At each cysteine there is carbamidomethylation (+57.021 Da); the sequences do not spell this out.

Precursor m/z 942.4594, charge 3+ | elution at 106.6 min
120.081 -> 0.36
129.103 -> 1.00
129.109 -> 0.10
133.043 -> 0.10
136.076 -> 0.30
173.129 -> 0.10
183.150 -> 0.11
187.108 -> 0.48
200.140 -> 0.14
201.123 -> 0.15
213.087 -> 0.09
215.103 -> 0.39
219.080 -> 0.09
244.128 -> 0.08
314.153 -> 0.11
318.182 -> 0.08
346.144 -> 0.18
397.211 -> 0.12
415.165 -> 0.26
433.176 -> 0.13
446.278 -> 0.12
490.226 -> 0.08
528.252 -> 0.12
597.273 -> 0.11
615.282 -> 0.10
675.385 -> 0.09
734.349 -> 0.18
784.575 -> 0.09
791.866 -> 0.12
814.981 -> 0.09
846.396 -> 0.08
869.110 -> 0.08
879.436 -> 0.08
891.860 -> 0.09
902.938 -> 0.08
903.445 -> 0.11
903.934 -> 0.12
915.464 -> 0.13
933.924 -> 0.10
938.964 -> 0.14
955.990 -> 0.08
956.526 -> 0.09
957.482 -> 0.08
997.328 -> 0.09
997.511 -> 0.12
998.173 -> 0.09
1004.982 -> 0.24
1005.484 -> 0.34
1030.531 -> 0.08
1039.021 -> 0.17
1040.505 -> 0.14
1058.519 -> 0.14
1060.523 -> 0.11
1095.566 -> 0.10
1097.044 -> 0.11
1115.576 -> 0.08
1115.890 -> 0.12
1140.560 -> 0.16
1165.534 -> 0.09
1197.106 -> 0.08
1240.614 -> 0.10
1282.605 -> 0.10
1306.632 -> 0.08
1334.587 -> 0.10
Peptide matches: {"DVMSLSLAPDQRTFVSGACDASAKLW": 0.90}
Chemical formula: C122H193N33O40S2 | Mass error: +1.4 ppm | Matched intensity: 41% | Bonds covered: 11 of 25 | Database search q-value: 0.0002 | Source protein: Guanine nucleotide-binding protein G(I)/G(S)/G(T) subunit beta-1 (LOC113496053, A0A7E5VRL3) | Measured neutral mass: 2824.356 Da | Order not shown by the fragments: D1-V2, P9-V15, S16-D20, A21-A23, L25-W26
Peak annotations:
318.182: y2
446.278: y3
675.385: y6
1165.534: y11
1004.982: y18++
1040.505: y19++
1097.044: y20++
1140.560: y21++
1197.106: y22++
1240.614: y23++
215.103: b2
346.144: b3
433.176: b4
415.165: b4-H2O
528.252: b5-H2O
615.282: b6-H2O
187.108: a2
244.128: internal VSG
397.211: internal LAPD
120.081: imm. F
133.043: imm. C(cam)
1005.484: y18++ M+1

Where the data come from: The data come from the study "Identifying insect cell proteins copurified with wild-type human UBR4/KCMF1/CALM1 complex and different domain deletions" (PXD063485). Organism of origin: Trichoplusia ni. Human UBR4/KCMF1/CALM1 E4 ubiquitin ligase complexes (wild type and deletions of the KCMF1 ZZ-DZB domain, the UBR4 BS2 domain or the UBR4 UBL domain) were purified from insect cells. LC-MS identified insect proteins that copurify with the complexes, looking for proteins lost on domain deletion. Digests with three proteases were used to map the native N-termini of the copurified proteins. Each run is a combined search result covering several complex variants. Experimental condition: strain: High Five cells; material: purified recombinant human UBR4/KCMF1/CALM1 complex with copurified insect proteins; extract: HisTrap affinity and size-exclusion purification. Proteins were cut into peptides with Asp-N. Acquired on Orbitrap Exploris 480 with HCD.